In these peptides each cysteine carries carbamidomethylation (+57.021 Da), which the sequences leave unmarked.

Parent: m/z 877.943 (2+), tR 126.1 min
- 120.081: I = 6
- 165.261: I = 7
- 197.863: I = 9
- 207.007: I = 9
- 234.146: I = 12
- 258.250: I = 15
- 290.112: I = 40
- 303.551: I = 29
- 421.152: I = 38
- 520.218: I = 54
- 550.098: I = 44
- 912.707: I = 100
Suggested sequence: [Formyl]-NFMVDFLAGGLSAAVSK
Confidence: 40%
Also possible: something else (prob. 60%)
Observed mass: 1753.871 Da
Peak assignments: 234.146 y2; 290.112 b2; 421.152 b3; 520.218 b4; 120.081 immonium F

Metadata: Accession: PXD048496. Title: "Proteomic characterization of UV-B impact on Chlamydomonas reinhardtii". Species: Chlamydomonas reinhardtii. Recorded for this sample: material: cells, membrane-enriched pellet; treatment: UV-B; time: 16 h; medium: High Salt Medium. Enzyme used for proteolysis: trypsin. Acquired on Q Exactive HF.